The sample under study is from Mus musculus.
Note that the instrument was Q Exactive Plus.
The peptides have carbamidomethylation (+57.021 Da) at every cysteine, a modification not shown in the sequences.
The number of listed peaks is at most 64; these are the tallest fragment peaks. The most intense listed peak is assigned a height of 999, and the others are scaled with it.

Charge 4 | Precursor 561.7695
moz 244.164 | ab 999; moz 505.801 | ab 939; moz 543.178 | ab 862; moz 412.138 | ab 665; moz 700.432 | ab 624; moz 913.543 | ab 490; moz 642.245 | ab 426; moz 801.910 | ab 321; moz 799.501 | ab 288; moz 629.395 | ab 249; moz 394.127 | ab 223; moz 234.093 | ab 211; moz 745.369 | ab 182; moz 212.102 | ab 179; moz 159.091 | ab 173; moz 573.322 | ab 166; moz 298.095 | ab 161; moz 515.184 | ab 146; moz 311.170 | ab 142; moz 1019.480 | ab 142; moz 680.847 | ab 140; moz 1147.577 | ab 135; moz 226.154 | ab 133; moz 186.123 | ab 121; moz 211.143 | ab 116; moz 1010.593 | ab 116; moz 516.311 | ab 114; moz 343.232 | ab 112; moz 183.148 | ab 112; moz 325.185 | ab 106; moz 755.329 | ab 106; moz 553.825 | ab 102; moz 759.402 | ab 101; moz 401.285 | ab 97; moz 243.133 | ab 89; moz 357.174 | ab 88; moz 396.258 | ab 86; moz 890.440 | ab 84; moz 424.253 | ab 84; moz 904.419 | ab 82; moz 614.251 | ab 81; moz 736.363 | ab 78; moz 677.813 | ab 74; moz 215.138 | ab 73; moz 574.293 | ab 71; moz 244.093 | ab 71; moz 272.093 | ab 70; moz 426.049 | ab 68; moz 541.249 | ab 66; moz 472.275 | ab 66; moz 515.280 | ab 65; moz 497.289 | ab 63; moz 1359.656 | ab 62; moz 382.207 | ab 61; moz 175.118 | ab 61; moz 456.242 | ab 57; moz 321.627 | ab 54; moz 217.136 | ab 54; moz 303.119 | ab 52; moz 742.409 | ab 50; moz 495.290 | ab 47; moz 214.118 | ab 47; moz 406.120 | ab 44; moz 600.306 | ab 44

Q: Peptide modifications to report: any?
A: No reportable modification.

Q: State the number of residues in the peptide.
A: Residue count: 18.

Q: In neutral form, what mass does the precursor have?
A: First m/z − 1.00728, then × 4: 2243.049 Da.

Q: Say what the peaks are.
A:
244.164: y2
543.178: b4
412.138: b3
642.245: b5
801.910: y13++
394.127: b3-H2O
745.369: y12++
159.091: imm W
573.322: y5
298.095: b2
515.184: a4
1019.480: y8
680.847: y11++
1147.577: y9
226.154: y2-H2O
186.123: int. NV-CO
343.232: y3
755.329: b6
759.402: y6
243.133: int. LE
357.174: int. LEN
890.440: y7
614.251: a5
736.363: y12-H2O++
677.813: b11++
215.138: int. LE-CO
574.293: y9++
244.093: int. EN
272.093: b4++
472.275: y4
456.242: int. VLEN
321.627: b5++
214.118: int. NV
406.120: int. CNM

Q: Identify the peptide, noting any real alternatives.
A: HCNMVLENVKEMWTEVPK (99%)

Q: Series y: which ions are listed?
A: y2, y3, y4, y5, y6, y7, y8, y9, y11, y12 and y13.

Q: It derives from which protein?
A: Small nuclear ribonucleoprotein Sm D2 (Snrpd2, P62317), residues 62 to 79.